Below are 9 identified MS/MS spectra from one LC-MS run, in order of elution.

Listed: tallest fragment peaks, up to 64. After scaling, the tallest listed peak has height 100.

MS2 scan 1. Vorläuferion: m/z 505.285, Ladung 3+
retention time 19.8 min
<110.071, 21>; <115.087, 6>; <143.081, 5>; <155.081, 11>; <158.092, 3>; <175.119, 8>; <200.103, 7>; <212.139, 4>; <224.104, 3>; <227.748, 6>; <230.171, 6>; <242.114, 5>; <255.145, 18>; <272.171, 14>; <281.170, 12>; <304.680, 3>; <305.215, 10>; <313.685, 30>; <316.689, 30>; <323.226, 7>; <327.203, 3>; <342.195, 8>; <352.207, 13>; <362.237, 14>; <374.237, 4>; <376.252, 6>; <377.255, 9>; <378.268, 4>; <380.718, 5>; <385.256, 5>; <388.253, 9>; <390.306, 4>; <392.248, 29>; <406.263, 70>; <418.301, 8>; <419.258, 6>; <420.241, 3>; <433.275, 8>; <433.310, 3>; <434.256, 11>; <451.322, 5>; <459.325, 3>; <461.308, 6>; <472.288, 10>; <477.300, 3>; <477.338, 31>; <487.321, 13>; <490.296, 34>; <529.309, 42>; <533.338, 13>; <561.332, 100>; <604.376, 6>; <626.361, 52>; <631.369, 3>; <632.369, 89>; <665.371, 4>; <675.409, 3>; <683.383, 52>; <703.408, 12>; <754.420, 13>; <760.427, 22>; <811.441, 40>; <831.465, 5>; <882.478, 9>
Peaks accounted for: 115.087 (int. AA-CO); 143.081 (int. AA); 155.081 (int. GP); 158.092 (y1-NH3); 175.119 (y1); 200.103 (int. AGA); 224.104 (int. PGS-H2O); 242.114 (int. PGS); 255.145 (y2-NH3); 272.171 (y2); 304.680 (y6-H2O 2+); 305.215 (intact tag); 313.685 (y6 2+); 342.195 (y7 2+); 362.237 (b1); 385.256 (y3); 433.275 (b2); 472.288 (y4); 490.296 (b3); 529.309 (y5); 533.338 (a4); 561.332 (b4); 604.376 (a5); 626.361 (y6); 632.369 (b5); 665.371 (y7-H2O); 675.409 (a6); 683.383 (y7); 703.408 (b6); 754.420 (y8); 760.427 (b7); 811.441 (y9); 831.465 (b8); 882.478 (y10)
Best match: [+304.2071]-GAGAAAGAGPGSLPR
Posterior probability: 0.99
Backbone bonds with an ion: 14 of 14

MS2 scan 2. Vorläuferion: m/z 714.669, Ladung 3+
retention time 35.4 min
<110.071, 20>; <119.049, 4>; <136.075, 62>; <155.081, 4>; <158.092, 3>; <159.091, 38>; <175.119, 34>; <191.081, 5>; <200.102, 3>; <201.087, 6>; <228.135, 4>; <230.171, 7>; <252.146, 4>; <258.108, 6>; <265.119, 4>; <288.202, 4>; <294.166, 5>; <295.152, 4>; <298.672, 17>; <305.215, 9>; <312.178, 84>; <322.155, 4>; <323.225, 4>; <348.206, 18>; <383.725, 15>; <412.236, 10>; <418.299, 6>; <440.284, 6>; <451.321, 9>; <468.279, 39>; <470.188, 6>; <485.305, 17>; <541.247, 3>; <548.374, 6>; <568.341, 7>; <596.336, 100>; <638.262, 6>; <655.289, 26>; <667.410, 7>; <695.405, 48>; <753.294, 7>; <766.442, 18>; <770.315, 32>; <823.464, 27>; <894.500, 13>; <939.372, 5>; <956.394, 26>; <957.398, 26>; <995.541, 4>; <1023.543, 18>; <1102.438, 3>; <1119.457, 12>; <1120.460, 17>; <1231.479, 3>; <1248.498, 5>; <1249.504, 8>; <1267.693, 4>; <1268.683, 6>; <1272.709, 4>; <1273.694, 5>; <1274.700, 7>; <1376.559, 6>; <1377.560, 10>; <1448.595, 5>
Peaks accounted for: 110.071 (Imm-H); 136.075 (Imm-Y); 158.092 (y1-NH3); 159.091 (Imm-W); 175.119 (y1); 200.102 (int. AGA); 201.087 (int. AE); 228.135 (int. QV); 258.108 (int. GAE); 294.166 (y2-H2O); 295.152 (y2-NH3); 305.215 (intact tag); 312.178 (y2); 440.284 (a1); 468.279 (b1); 470.188 (y7-NH3 2+); 541.247 (y4); 568.341 (a2); 596.336 (b2); 638.262 (y5-NH3); 655.289 (y5); 667.410 (a3); 695.405 (b3); 753.294 (y6-NH3); 766.442 (b4); 770.315 (y6); 823.464 (b5); 894.500 (b6); 939.372 (y7-NH3); 956.394 (y7); 957.398 (y7 13C); 995.541 (a7); 1023.543 (b7); 1102.438 (y8-NH3); 1119.457 (y8); 1120.460 (y8 13C); 1231.479 (y9-NH3); 1248.498 (y9); 1376.559 (y11)
Best match: [+304.2071]-YQVAGAEYWDNNDHR
Posterior probability: 0.99
Backbone bonds with an ion: 13 of 14

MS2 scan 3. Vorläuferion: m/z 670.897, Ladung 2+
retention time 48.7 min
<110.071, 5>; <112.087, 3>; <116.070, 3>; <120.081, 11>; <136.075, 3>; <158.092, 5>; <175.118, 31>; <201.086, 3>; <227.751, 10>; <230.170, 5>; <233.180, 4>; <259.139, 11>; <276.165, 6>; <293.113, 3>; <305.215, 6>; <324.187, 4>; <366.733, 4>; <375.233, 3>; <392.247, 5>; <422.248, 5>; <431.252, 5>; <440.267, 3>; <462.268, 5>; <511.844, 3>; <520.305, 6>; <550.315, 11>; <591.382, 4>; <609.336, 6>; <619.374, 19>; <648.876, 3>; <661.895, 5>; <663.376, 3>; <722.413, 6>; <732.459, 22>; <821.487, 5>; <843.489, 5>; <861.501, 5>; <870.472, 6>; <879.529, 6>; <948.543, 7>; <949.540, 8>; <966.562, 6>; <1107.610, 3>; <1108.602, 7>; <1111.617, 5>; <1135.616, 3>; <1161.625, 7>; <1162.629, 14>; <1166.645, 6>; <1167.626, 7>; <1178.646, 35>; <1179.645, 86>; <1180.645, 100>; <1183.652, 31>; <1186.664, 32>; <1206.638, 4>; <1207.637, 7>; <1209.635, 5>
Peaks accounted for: 112.087 (Imm-R-NH3); 120.081 (Imm-F); 158.092 (y1-NH3); 175.118 (y1); 259.139 (y2-NH3); 276.165 (y2); 305.215 (intact tag); 375.233 (y3); 392.247 (b1); 462.268 (y4); 520.305 (b2); 591.382 (a3); 609.336 (y5); 619.374 (b3); 661.895 (precursor-H2O 2+); 722.413 (y6); 732.459 (b4); 821.487 (y7); 879.529 (b5); 948.543 (b6-H2O); 949.540 (y8); 966.562 (b6)
Best match: [+304.2071]-SQVLFSVTR
Posterior probability: 0.99
Backbone bonds with an ion: 8 of 8

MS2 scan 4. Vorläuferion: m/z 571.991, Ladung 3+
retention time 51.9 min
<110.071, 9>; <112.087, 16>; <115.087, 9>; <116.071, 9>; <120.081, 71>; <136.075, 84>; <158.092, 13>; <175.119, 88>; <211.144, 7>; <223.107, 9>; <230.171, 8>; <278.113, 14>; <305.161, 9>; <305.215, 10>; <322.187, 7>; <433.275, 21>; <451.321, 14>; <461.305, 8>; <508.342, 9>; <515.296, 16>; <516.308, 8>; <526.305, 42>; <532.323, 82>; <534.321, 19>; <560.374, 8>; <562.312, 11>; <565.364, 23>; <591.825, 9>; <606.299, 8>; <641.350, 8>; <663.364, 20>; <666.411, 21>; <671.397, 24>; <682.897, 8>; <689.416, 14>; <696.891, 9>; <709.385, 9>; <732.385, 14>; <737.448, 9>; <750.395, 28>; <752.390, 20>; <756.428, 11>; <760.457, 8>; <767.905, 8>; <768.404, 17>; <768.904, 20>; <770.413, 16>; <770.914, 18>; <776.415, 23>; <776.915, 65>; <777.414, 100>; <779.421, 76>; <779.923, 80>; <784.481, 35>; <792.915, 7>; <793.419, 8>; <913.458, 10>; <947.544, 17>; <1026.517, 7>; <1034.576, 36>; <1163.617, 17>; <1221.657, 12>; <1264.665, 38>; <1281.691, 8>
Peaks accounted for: 112.087 (Imm-R-NH3); 120.081 (Imm-F); 136.075 (Imm-Y); 158.092 (y1-NH3); 175.119 (y1); 211.144 (int. PL); 305.161 (y2-NH3); 305.215 (intact tag); 322.187 (y2); 433.275 (b1); 515.296 (y4-NH3); 516.308 (b2-H2O); 526.305 (y8 2+); 532.323 (y4); 534.321 (b2); 591.825 (b7 2+); 641.350 (y10 2+); 663.364 (b3); 671.397 (y5-NH3); 696.891 (b9 2+); 732.385 (b4-H2O); 750.395 (b4); 784.481 (y6-NH3); 913.458 (b5); 947.544 (y7-NH3); 1034.576 (y8-NH3); 1163.617 (y9-NH3); 1264.665 (y10-NH3); 1281.691 (y10)
Best match: [+304.2071]-QTESYLRPLFR
Posterior probability: 0.99
Backbone bonds with an ion: 8 of 10

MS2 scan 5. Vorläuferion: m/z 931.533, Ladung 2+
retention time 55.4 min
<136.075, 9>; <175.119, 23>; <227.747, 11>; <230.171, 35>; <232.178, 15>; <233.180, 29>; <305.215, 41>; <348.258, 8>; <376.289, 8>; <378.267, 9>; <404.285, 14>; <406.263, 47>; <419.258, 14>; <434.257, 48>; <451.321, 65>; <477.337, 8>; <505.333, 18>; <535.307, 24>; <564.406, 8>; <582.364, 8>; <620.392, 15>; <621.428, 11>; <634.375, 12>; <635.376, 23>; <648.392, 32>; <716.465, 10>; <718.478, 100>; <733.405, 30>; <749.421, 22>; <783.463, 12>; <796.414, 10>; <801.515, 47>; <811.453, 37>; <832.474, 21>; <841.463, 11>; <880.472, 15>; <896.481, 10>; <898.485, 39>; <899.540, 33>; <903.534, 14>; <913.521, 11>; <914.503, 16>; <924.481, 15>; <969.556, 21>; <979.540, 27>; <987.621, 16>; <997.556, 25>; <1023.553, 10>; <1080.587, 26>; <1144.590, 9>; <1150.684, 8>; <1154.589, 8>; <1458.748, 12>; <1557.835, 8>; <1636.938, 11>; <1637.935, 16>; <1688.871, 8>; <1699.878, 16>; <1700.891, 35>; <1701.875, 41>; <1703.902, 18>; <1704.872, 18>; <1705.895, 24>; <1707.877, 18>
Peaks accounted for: 136.075 (Imm-Y); 305.215 (intact tag); 406.263 (a1); 434.257 (b1); 451.321 (y1); 535.307 (b2); 564.406 (y2); 620.392 (a3); 621.428 (y3); 648.392 (b3); 718.478 (y4); 783.463 (a4); 801.515 (y5-CH4SO); 811.453 (b4); 880.472 (b5-H2O); 898.485 (b5); 899.540 (precursor-CH4SO 2+); 969.556 (a6); 979.540 (b6-H2O); 987.621 (y7-CH4SO); 997.556 (b6); 1080.587 (b7-CH4SO); 1144.590 (b7); 1150.684 (y8-CH4SO)
Best match: [+304.2071]-ETLYSVM[+15.9949]PGLK[+304.2071]
Posterior probability: 0.99
Backbone bonds with an ion: 10 of 10
Looks chimeric with: [+304.2071]-ETNFQVMQMK[+304.2071]/2 at m/z 932.50, with 582.364 (y2); 796.414 (b4); 841.463 (y4); 924.481 (b5); 1154.589 (b7)

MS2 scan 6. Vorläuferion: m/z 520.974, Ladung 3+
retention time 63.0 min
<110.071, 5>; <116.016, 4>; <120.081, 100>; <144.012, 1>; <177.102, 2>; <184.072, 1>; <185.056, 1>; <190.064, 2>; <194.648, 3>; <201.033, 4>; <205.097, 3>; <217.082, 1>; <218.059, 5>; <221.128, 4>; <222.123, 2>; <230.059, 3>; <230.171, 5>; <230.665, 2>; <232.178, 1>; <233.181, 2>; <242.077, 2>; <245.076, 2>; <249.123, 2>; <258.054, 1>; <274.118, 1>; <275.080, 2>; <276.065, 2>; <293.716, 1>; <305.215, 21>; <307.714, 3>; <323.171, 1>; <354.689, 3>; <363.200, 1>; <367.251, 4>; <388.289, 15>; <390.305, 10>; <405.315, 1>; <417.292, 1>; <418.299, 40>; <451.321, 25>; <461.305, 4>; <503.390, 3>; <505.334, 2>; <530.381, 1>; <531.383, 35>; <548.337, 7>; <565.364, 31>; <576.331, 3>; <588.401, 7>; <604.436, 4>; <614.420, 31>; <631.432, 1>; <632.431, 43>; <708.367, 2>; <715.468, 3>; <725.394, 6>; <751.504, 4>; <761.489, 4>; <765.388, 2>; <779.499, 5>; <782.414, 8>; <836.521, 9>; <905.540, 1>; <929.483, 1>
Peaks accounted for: 120.081 (Imm-F); 177.102 (int. FG-CO); 190.064 (int. GC[+57.0215]-CO); 205.097 (int. FG); 218.059 (int. GC[+57.0215]); 221.128 (int. TF-CO); 249.123 (int. TF); 275.080 (int. C[+57.0215]N); 305.215 (intact tag); 354.689 (y3-NH3 2+); 363.200 (y3 2+); 390.305 (a1); 418.299 (b1); 451.321 (y1); 503.390 (a2); 531.383 (b2); 548.337 (y2-NH3); 565.364 (y2); 604.436 (a3); 614.420 (b3-H2O); 632.431 (b3); 708.367 (y3-NH3); 725.394 (y3); 751.504 (a4); 761.489 (b4-H2O); 765.388 (y4-NH3); 779.499 (b4); 782.414 (y4); 836.521 (b5); 929.483 (y5)
Best match: [+304.2071]-LLTFGC[+57.0215]NK[+304.2071]
Posterior probability: 0.99
Backbone bonds with an ion: 7 of 7

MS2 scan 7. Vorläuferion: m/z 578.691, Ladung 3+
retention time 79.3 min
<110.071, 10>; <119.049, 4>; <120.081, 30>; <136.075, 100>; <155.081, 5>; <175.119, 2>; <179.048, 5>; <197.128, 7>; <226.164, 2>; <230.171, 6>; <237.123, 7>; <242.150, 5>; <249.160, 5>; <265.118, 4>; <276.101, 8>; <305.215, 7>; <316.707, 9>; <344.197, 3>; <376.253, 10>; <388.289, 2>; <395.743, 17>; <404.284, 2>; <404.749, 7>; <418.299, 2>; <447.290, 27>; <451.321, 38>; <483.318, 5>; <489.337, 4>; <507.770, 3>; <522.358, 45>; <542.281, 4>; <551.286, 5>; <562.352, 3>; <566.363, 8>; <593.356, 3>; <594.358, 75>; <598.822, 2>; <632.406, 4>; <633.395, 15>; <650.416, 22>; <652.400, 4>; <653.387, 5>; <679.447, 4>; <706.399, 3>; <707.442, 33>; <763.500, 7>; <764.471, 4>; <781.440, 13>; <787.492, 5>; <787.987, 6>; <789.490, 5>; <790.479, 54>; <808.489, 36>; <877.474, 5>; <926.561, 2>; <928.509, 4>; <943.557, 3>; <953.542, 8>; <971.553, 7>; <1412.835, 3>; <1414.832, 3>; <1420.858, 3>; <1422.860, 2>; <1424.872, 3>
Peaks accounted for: 120.081 (Imm-F); 136.075 (Imm-Y); 226.164 (y1 2+); 237.123 (int. TY-CO); 242.150 (int. LQ); 265.118 (int. TY); 305.215 (intact tag); 376.253 (b1); 447.290 (b2); 451.321 (y1); 522.358 (y2); 566.363 (a3); 594.358 (b3); 632.406 (y3-H2O); 633.395 (y3-NH3); 650.416 (y3); 679.447 (a4); 707.442 (b4); 763.500 (y4); 790.479 (b5-H2O); 808.489 (b5); 926.561 (y5); 943.557 (a6); 953.542 (b6-H2O); 971.553 (b6)
Best match: [+304.2071]-AAFITYLQAK[+304.2071]
Posterior probability: 0.90
Backbone bonds with an ion: 9 of 9

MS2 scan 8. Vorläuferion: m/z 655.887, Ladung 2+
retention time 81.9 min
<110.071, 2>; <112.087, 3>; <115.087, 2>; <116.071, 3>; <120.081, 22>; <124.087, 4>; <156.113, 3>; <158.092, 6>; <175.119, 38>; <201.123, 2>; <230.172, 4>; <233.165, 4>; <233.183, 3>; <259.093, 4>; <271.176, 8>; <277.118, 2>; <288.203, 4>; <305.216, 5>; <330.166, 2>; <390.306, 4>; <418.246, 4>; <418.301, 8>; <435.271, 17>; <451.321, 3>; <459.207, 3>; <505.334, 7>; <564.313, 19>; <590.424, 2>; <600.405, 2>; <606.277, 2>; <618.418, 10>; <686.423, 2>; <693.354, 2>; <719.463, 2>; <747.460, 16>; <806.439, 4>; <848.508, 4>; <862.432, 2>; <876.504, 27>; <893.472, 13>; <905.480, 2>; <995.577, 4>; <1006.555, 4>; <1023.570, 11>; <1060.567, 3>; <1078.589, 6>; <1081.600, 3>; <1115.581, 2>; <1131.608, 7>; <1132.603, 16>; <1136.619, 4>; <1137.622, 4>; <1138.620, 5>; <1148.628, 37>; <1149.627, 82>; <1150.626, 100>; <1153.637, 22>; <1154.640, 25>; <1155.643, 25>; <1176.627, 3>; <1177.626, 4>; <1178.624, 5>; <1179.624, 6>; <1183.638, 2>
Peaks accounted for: 112.087 (Imm-R-NH3); 120.081 (Imm-F); 158.092 (y1-NH3); 175.119 (y1); 271.176 (y2-NH3); 288.203 (y2); 305.216 (intact tag); 330.166 (int. SLE); 390.306 (a1); 418.246 (y3-NH3); 418.301 (b1); 435.271 (y3); 459.207 (int. SLEE); 505.334 (b2); 564.313 (y4); 590.424 (a3); 600.405 (b3-H2O); 618.418 (b3); 693.354 (y5); 719.463 (a4); 747.460 (b4); 806.439 (y6); 848.508 (a5); 876.504 (b5); 893.472 (y7); 995.577 (a6); 1023.570 (b6)
Best match: [+304.2071]-LSLEEFIR
Posterior probability: 0.99
Backbone bonds with an ion: 7 of 7

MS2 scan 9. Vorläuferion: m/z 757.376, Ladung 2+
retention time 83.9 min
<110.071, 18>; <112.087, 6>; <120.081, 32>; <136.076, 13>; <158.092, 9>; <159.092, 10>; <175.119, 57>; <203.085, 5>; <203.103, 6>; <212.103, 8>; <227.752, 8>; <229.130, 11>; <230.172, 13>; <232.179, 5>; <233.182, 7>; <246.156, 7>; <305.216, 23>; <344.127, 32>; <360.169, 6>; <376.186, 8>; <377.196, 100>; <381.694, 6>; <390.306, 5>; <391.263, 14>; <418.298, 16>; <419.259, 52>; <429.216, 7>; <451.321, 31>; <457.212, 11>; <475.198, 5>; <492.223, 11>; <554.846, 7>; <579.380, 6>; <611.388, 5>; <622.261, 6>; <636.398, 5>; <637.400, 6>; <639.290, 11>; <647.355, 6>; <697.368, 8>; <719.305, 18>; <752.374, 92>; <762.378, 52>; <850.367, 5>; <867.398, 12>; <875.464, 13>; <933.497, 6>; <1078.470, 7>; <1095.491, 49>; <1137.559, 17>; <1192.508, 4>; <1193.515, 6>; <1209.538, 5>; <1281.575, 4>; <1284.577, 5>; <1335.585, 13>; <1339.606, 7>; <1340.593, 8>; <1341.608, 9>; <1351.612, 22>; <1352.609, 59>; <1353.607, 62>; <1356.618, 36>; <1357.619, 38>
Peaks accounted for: 112.087 (Imm-R-NH3); 120.081 (Imm-F); 158.092 (y1-NH3); 175.119 (y1); 203.085 (int. MA); 229.130 (y2-NH3); 246.156 (y2); 305.216 (intact tag); 344.127 (int. PMD); 360.169 (y3-NH3); 376.186 (int. DIF); 377.196 (y3); 391.263 (a1); 419.259 (b1); 457.212 (int. PMDI); 475.198 (y4-NH3); 492.223 (y4); 622.261 (y5-NH3); 639.290 (y5); 647.355 (b3); 719.305 (int. PMDIFD); 752.374 (y6); 762.378 (b4); 850.367 (y7-NH3); 867.398 (y7); 875.464 (b5); 1078.470 (y9-NH3); 1095.491 (y9); 1137.559 (b7)
Best match: [+304.2071]-NPMDIFDMAR
Posterior probability: 0.99
Backbone bonds with an ion: 8 of 9

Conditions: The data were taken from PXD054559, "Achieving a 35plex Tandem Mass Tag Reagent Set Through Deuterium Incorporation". The sample material stems from Homo sapiens. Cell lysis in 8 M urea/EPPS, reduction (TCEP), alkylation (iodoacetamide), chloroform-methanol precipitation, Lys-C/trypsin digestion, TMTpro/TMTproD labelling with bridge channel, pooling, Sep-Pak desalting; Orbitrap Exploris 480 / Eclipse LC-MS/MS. The sample: material: cells. Proteins were proteolysed with trypsin. Tandem mass spectra were obtained by HCD.